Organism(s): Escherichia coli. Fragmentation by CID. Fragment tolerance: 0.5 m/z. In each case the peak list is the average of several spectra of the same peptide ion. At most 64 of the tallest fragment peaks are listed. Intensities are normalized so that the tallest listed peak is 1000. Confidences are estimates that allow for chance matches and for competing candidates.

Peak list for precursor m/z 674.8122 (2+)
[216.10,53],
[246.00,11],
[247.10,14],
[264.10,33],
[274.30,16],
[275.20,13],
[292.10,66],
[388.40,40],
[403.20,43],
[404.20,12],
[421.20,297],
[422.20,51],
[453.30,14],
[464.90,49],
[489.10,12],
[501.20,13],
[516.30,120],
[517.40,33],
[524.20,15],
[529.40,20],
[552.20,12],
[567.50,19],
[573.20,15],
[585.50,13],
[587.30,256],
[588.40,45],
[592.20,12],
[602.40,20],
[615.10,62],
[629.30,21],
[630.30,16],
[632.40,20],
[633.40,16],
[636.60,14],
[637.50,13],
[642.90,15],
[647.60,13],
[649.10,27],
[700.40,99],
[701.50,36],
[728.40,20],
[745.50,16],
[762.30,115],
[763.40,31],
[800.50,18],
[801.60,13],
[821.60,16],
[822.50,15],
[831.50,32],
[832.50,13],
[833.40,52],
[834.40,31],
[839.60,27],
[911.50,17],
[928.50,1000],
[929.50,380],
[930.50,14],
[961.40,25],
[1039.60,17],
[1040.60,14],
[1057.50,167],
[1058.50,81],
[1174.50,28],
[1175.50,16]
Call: C(+57.02)MEPMLAQNVR 99%
Modifications: carbamidomethylation on C1
Calculated monoisotopic mass: 1347.6097 Da
Cleavages seen: 8 of 10
Taxon: Escherichia coli
Order not shown by the fragments: C1-M2, N9-V10
Interpreted peaks:
[216.10,53] (unassigned),
[246.00,11] (unassigned),
[247.10,14] (unassigned),
[264.10,33] (a2),
[274.30,16] (unassigned),
[275.20,13] (unassigned),
[292.10,66] (b2),
[388.40,40] (y3),
[403.20,43] (b3-H2O),
[404.20,12] (b3-H2O M+1),
[421.20,297] (b3),
[422.20,51] (b3 M+1),
[453.30,14] (unassigned),
[464.90,49] (y8 2+),
[489.10,12] (unassigned),
[501.20,13] (unassigned),
[516.30,120] (y4),
[517.40,33] (y4 M+1),
[524.20,15] (unassigned),
[529.40,20] (y9 2+),
[552.20,12] (unassigned),
[567.50,19] (unassigned),
[573.20,15] (unassigned),
[585.50,13] (unassigned),
[587.30,256] (y5),
[588.40,45] (y5 M+1),
[592.20,12] (unassigned),
[602.40,20] (unassigned),
[615.10,62] (unassigned),
[629.30,21] (unassigned),
[630.30,16] (unassigned),
[632.40,20] (unassigned),
[633.40,16] (unassigned),
[636.60,14] (unassigned),
[637.50,13] (unassigned),
[642.90,15] (unassigned),
[647.60,13] (unassigned),
[649.10,27] (b5),
[700.40,99] (y6),
[701.50,36] (y6 M+1),
[728.40,20] (unassigned),
[745.50,16] (unassigned),
[762.30,115] (b6),
[763.40,31] (b6 M+1),
[800.50,18] (unassigned),
[801.60,13] (unassigned),
[821.60,16] (unassigned),
[822.50,15] (unassigned),
[831.50,32] (y7),
[832.50,13] (y7 M+1),
[833.40,52] (b7),
[834.40,31] (b7 M+1),
[839.60,27] (unassigned),
[911.50,17] (unassigned),
[928.50,1000] (y8),
[929.50,380] (y8 M+1),
[930.50,14] (unassigned),
[961.40,25] (b8),
[1039.60,17] (unassigned),
[1040.60,14] (unassigned),
[1057.50,167] (y9),
[1058.50,81] (y9 M+1),
[1174.50,28] (b10),
[1175.50,16] (b10 M+1)